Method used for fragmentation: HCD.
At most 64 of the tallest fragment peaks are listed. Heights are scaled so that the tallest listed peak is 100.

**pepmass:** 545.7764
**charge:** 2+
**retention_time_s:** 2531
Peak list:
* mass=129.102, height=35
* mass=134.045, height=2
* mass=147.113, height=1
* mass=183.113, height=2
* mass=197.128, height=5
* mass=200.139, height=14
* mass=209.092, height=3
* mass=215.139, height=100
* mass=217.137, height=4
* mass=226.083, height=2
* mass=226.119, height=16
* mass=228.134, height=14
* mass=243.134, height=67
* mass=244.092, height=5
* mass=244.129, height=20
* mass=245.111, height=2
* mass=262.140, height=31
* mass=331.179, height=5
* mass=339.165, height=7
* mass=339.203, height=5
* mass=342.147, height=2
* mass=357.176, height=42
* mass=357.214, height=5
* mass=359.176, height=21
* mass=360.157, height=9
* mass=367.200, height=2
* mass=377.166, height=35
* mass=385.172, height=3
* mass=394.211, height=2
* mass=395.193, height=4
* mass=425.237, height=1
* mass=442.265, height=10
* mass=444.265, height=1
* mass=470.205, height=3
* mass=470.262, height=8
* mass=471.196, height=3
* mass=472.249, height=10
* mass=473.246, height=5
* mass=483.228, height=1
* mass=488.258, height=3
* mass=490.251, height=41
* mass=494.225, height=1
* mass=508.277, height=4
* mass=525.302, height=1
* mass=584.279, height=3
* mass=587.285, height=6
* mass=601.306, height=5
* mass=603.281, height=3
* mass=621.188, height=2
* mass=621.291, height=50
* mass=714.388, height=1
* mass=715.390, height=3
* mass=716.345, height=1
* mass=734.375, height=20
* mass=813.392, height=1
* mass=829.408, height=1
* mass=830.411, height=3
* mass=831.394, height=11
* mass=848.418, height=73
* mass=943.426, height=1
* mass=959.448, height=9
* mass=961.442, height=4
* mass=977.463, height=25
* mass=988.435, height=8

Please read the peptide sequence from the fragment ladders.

For precursor m/z 545.7764 and charge 2+: neutral mass 1089.538 Da.

Reading the y ions from the C-terminus, with water plus a proton (19.018) as the start:
y1 134.045: +115.027 = D
y2 262.140: +128.095 = K
y3 377.166: +115.026 = D
y4 490.251: +113.085 = L/I
y5 621.291: +131.040 = M
y6 734.375: +113.084 = L/I
y7 848.418: +114.043 = N
y8 977.463: +129.045 = E
Beyond the last y ion, up to the whole peptide (MH+): 113.08 = L/I

Reading from the N-terminal end, the b series starts at a proton (1.007):
b2 243.134: +242.127 = perhaps E + L/I, or K + N (order unknown)
b3 357.176: +114.042 = N
b4 470.262: +113.086 = L/I
b5 601.306: +131.044 = M
b6 714.388: +113.082 = L/I
b7 829.408: +115.020 = D
Taking water and the last b ion from MH+ leaves 243.13 = perhaps D + K, or R + S (order unknown)

The peptide that matches is LENLMLDKD, with a calculated mass of 1089.538 Da. The masses do not tell L from I, so that choice is not read from the ladders.

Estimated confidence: confident, 99%
What each peak is: a2 (215.139), y7 (848.418), b2 (243.134), y5 (621.291), b3 (357.176), y4 (490.251), y3 (377.166), y2 (262.140), y8 (977.463), y6-NH3^2 (359.176), y2-H2O (244.129), y6 (734.375), internal NL (228.134), internal NL-CO (200.139), y7-NH3 (831.394), a4 (442.265), internal MLD (360.157), y8-H2O (959.448), b4 (470.262), b3-H2O (339.165), internal LDK (357.214), internal EN (244.092), b5 (601.306), internal LMLD (473.246), internal MLDK (488.258), y5-H2O (603.281), b5-NH3 (584.279), y7-H2O (830.411), y2-NH3 (245.111), internal EN-H2O (226.083), y1 (134.045), b7 (829.408), b6 (714.388)